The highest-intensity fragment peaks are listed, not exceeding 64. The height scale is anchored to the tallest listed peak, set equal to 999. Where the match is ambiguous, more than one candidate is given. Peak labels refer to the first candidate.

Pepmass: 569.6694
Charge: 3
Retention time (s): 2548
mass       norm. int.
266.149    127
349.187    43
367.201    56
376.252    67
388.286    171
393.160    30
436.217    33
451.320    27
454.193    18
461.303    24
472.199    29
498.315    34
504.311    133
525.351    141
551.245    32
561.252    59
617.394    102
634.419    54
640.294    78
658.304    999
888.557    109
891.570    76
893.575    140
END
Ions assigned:
393.160 y4
561.252 y6 +PA
658.304 y7 +P
376.252 b1 +(tmtpro)-A
504.311 b2 +Q
617.394 b3 +L
525.351 b4^2+ +K(tmtpro)
640.294 y7-H2O
266.149 internal-PPA
367.201 internal-PPAT
Assignment: (tmtpro)-AQLK(tmtpro)PPATSDA - 99%
Elemental formula: C63[13C]14H129N15[15N]4O23
Calculated monoisotopic mass: 1705.9860 Da
Intensity explained: 69%
Bond coverage: 6 of 10
Neutral mass: 1705.986 Da

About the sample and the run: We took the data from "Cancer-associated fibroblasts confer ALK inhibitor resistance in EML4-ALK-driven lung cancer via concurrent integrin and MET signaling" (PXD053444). Taxon: Homo sapiens. Experimental condition: run type: fraction series; extract: whole proteome (no phospho-enrichment); tmt channels: vehicle (DMSO) or ALK inhibitor (AL1), monoculture or coculture with fibroblasts, 4 replicates each; fraction: 17. Proteolysis: trypsin. Which instrument? Q Exactive.